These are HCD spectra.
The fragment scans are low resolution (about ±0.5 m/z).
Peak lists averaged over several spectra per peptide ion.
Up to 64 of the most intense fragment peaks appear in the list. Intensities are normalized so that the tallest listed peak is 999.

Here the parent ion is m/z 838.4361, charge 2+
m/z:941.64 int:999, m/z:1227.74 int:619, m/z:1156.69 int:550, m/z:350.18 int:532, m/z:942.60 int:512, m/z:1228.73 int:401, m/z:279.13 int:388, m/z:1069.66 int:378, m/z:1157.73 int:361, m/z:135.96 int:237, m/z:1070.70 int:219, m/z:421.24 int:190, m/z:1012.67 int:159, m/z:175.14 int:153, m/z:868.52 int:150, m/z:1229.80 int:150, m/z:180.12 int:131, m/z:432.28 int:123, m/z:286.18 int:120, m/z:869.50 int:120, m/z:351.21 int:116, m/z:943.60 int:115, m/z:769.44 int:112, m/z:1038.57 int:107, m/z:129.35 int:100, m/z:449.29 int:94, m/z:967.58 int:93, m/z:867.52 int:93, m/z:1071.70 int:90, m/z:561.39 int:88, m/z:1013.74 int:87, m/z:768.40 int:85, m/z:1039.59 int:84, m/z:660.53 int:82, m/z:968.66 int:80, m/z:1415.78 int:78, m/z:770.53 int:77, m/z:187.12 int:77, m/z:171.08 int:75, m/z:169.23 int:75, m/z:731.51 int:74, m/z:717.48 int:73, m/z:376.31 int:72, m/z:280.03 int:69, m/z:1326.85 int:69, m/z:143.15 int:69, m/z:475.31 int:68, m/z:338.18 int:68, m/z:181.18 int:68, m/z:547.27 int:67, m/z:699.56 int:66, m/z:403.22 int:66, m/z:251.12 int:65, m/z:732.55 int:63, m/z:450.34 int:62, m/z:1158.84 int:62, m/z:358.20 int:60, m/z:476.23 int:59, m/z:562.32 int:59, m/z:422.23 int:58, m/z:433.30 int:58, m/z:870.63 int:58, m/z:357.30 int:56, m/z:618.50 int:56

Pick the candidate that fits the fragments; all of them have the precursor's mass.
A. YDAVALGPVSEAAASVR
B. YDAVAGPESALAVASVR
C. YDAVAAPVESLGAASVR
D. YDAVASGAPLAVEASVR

The answer is D. b and y ions that find a matching peak: 9 for A, 9 for B, 9 for C and 15 for D.

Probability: 0.99
Assignments:
175.14 y1
251.12 a2
279.13 b2
350.18 b3
351.21 b3 iso1
421.24 a4
432.28 y4
449.29 b4
561.39 y5
660.53 y6
699.56 y15^2
717.48 b8-H2O
731.51 y7
941.64 y9
942.60 y9 iso1
1012.67 y10
1013.74 y10 iso1
1069.66 y11
1070.70 y11 iso1
1156.69 y12
1157.73 y12 iso1
1227.74 y13
1228.73 y13 iso1
1326.85 y14